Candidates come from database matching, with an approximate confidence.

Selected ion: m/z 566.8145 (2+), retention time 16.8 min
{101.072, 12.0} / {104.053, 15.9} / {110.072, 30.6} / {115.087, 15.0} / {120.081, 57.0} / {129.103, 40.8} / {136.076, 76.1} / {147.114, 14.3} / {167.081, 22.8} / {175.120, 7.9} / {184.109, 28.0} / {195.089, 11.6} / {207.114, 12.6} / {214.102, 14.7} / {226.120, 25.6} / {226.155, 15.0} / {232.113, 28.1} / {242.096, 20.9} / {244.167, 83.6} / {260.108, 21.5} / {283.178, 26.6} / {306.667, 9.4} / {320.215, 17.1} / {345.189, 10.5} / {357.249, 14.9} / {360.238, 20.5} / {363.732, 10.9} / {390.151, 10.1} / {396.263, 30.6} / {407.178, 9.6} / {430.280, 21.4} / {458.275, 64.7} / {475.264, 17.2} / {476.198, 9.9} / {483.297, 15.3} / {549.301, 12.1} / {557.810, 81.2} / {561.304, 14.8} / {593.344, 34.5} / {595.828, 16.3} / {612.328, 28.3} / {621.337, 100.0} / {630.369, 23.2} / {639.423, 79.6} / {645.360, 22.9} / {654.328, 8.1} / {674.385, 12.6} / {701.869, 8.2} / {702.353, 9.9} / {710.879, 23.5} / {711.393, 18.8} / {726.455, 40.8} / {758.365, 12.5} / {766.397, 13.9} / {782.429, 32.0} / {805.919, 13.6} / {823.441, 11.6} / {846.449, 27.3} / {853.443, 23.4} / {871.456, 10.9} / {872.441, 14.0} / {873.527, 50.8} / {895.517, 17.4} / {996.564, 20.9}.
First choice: QMFSPGKLPK [confident]
Modified residues: none
Chemical formula: C52H85N13O13S
Calculated monoisotopic mass: 1131.6111 Da
Precursor mass error: +3.0 ppm
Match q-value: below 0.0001
Observed mass: 1131.614 Da
Stretches of unproven order: Q1-M2, P5-K7
Ions assigned:
{101.072, 12.0} [a1] / {104.053, 15.9} [M immonium] / {110.072, 30.6} [?] / {115.087, 15.0} [?] / {120.081, 57.0} [F immonium] / {129.103, 40.8} [y1-H2O] / {136.076, 76.1} [?] / {147.114, 14.3} [y1] / {167.081, 22.8} [?] / {175.120, 7.9} [?] / {184.109, 28.0} [?] / {195.089, 11.6} [?] / {207.114, 12.6} [?] / {214.102, 14.7} [?] / {226.120, 25.6} [?] / {226.155, 15.0} [y2-H2O] / {232.113, 28.1} [a2] / {242.096, 20.9} [b2-H2O] / {244.167, 83.6} [y2] / {260.108, 21.5} [b2] / {283.178, 26.6} [internal PGK] / {306.667, 9.4} [?] / {320.215, 17.1} [y6(2+)] / {345.189, 10.5} [?] / {357.249, 14.9} [y3] / {360.238, 20.5} [?] / {363.732, 10.9} [y7(2+)] / {390.151, 10.1} [b3-NH3] / {396.263, 30.6} [internal PGKL] / {407.178, 9.6} [b3] / {430.280, 21.4} [?] / {458.275, 64.7} [?] / {475.264, 17.2} [?] / {476.198, 9.9} [b4-H2O] / {483.297, 15.3} [?] / {549.301, 12.1} [?] / {557.810, 81.2} [p-H2O(2+)] / {561.304, 14.8} [?] / {593.344, 34.5} [?] / {595.828, 16.3} [?] / {612.328, 28.3} [?] / {621.337, 100.0} [?] / {630.369, 23.2} [?] / {639.423, 79.6} [y6] / {645.360, 22.9} [?] / {654.328, 8.1} [?] / {674.385, 12.6} [?] / {701.869, 8.2} [?] / {702.353, 9.9} [?] / {710.879, 23.5} [?] / {711.393, 18.8} [?] / {726.455, 40.8} [y7] / {758.365, 12.5} [b7-H2O] / {766.397, 13.9} [?] / {782.429, 32.0} [?] / {805.919, 13.6} [?] / {823.441, 11.6} [?] / {846.449, 27.3} [?] / {853.443, 23.4} [?] / {871.456, 10.9} [b8-H2O] / {872.441, 14.0} [b8-NH3] / {873.527, 50.8} [y8] / {895.517, 17.4} [?] / {996.564, 20.9} [?].
Looks chimeric with: RSTIYPQMVGHTIAVHDGRK, 4+, precursor 567.31. Ions: b3 345.189, y3 360.238, b4 458.275, y4 475.264, y5 612.328, b5 621.337, y6 711.393, y7 782.429, b7 846.449, y8 895.517, y9 996.564

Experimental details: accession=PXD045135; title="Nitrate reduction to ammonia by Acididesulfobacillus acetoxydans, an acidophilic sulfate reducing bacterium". The sample under study is from Acididesulfobacillus acetoxydans. The sample: strain: DSM 29876; material: cells; medium: anoxic basal medium with glycerol and yeast extract; time: mid-exponential phase; treatment: sulfate as electron acceptor (20 mM sulfate). Protease used: trypsin. Instrument used: Orbitrap Exploris 480. Fragmentation used: HCD.